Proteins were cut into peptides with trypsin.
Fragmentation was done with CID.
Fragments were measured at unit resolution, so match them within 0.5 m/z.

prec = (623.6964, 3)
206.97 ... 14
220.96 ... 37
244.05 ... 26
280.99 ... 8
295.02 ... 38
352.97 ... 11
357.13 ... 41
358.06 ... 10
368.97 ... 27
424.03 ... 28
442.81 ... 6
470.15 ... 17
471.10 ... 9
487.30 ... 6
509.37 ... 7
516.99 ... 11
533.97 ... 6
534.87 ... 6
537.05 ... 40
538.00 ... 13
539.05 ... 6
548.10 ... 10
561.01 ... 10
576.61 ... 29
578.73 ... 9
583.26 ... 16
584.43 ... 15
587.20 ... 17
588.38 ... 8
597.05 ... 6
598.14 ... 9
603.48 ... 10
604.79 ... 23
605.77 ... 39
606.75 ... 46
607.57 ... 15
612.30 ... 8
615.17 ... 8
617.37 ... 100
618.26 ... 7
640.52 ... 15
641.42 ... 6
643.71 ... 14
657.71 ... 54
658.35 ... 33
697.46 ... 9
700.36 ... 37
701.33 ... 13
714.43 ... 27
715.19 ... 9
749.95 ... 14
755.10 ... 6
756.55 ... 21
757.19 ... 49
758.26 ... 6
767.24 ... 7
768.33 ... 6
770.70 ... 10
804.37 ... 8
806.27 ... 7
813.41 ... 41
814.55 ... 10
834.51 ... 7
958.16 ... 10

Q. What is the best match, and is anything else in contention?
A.
* EQLAIAEFAEALLIIPK 99%

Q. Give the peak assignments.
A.
y12 2+: 657.71
b14 2+: 757.19
b15 2+: 813.41
y3: 357.13
b13 2+: 700.36
b4-H2O: 424.03
y13 2+: 714.43
y2: 244.05
b11 2+: 587.20
y4: 470.15
y5: 583.26
b12 2+: 643.71
y14 2+: 749.95
y3 13C: 358.06
b15-H2O 2+: 804.37
y7: 767.24
y15 2+: 806.27
b9 2+: 487.30
b7: 755.10
b8-H2O 2+: 442.81

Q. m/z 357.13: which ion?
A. That peak, m/z 357.13, is y3: the last 3 residues (IPK), charge 1+.

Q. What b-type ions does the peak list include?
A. b7, b9, b11, b12, b13, b14 and b15.

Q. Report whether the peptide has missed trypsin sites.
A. Zero.

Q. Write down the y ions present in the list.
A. y2, y3, y4, y5, y7, y12, y13, y14 and y15.